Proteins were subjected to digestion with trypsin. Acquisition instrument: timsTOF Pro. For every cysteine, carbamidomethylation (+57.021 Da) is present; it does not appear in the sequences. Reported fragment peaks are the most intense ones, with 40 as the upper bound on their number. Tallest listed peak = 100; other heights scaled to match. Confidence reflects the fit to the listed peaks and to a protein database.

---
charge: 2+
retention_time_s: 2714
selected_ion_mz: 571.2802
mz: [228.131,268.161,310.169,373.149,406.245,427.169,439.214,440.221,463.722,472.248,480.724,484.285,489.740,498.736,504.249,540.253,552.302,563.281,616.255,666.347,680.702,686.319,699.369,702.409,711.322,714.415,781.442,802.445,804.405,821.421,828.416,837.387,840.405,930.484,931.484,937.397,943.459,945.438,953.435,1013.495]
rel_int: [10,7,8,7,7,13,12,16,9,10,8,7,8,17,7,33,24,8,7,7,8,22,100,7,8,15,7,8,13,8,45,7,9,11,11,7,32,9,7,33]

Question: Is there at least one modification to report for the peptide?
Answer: No, none to report.

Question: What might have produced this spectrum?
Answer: AGANEFLEYK [0.99]

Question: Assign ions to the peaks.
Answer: 439.214 y3+, 498.736 y8-NH3++, 552.302 y4+, 686.319 b7-NH3+, 699.369 y5+, 828.416 y6+, 1013.495 y8+

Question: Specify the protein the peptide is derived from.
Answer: Membrane protein insertase YidC (yidC, A0A1M5NUQ2), residues 183 to 192.

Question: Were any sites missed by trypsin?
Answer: Zero.